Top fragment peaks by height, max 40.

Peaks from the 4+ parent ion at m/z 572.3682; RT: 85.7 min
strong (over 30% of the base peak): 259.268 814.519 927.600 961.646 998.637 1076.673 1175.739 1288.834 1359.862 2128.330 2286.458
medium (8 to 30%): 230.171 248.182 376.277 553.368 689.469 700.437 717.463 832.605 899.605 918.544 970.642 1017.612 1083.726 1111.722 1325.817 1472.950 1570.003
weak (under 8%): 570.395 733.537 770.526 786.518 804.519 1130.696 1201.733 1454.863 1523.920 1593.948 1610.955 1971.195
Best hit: (tmt)-RLAFPLAIVDEVK(tmt)K(tmt) (confident, 99%)
Mods: a TMT 6/10/11-plex tag on the N-terminus, a TMT 6/10/11-plex tag on K13 and a TMT 6/10/11-plex tag on K14
Precursor mass error: -0.3 ppm
Share of listed intensity explained: 80%
Bonds covered: 11 of 13
Taxon: Bacillus subtilis
Neutral mass: 2285.444 Da
Order taken from the database: R1-A3
Interpreted peaks: {"2286.458": "prec", "998.637": "b7", "1175.739": "y6", "1359.862": "y8", "1076.673": "y5", "814.519": "b5", "927.600": "b6", "961.646": "y4", "1288.834": "y7", "689.469": "a4", "899.605": "a6", "1111.722": "b8", "717.463": "b4", "970.642": "a7", "1325.817": "b10", "700.437": "b4-NH3", "1570.003": "y10", "230.171": "cleaved tag", "376.277": "y1", "1472.950": "y9", "832.605": "y3", "1083.726": "a8", "553.368": "b3-NH3", "733.537": "y2", "1454.863": "b11", "570.395": "b3", "786.518": "a5"}

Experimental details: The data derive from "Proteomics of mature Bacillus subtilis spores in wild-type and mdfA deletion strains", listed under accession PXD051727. The sample was prepared from Bacillus subtilis PY79. Sample conditions: strain: PY79; material: mature spores; extract: high pH reversed-phase peptide fraction; fraction: 8. Peptides were produced with trypsin as the protease. What were the spectra measured on? Orbitrap Fusion.